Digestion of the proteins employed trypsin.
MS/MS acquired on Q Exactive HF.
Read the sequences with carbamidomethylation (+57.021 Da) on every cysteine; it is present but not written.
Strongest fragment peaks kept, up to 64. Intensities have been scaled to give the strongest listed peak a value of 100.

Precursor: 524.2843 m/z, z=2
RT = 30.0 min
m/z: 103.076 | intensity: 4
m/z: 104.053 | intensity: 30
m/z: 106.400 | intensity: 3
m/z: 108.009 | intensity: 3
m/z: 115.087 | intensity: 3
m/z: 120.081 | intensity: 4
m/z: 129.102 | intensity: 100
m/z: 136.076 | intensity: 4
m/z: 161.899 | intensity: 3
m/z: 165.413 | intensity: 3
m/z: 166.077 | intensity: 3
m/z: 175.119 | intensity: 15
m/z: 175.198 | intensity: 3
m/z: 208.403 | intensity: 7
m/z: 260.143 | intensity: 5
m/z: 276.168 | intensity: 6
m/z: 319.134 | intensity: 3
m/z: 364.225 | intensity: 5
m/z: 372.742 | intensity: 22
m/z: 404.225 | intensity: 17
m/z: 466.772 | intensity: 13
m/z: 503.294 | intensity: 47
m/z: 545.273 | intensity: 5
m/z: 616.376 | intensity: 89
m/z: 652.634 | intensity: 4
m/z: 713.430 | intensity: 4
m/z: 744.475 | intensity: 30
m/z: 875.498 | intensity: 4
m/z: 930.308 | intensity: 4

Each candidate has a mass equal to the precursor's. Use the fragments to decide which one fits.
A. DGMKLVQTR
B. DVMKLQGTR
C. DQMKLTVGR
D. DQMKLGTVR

DGMKLVQTR, listed as A. b and y ions matched to peaks: 9 for A, 3 for B, 2 for C and 2 for D.

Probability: 99%
Explained peaks:
* 104.053 = imm. M
* 175.119 = y1
* 260.143 = int. MK
* 276.168 = y2
* 364.225 = y6-NH3^2
* 372.742 = y6^2
* 404.225 = y3
* 466.772 = y8^2
* 503.294 = y4
* 545.273 = b5
* 616.376 = y5
* 744.475 = y6